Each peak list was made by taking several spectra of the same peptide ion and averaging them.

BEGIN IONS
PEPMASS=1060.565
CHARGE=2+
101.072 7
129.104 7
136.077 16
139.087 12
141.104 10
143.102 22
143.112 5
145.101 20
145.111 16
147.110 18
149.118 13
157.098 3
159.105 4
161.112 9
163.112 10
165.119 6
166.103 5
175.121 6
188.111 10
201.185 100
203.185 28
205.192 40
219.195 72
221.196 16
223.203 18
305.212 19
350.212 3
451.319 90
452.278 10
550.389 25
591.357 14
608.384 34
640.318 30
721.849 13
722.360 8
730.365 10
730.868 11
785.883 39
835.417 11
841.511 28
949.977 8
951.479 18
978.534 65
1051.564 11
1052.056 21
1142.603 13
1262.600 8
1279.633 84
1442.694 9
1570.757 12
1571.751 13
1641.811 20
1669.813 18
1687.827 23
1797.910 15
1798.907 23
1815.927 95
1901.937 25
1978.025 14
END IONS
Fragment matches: 451.319: y(1) +K(itraq8), 550.389: y(2) +V, 841.511: y(4) +YQ, 1142.603: y(7) +EGD, 452.278: b(1) +(itraq8)-F, 608.384: b(2) +R, 978.534: b(6), 1279.633: b(9) +EGD, 640.318: b(9)²⁺, 1442.694: b(10) +Y, 721.849: b(10)²⁺, 1570.757: b(11) +Q, 785.883: b(11)²⁺, 1669.813: b(12) +V, 835.417: b(12)²⁺, 591.357: b(2)-NH3, 1262.600: b(9)-NH3, 1641.811: a(12), 1051.564: p-H2O²⁺, 1052.056: p-NH3²⁺, 101.072: Imm-Q, 136.077: Imm-Y, 305.212: tag ion, 722.360: b(10)²⁺ isotope, 1571.751: b(11) isotope
Assignment: (itraq8)-FRPGTDEGDYQVK(itraq8) 99%
Modified residues: an iTRAQ 8-plex tag on the N-terminus and an iTRAQ 8-plex tag on K13 | Bond coverage: 7 of 12 | Residues the ladder does not order: P3-D6, E7-D9

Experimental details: organism=Escherichia coli. The technique used to fragment the peptides was HCD.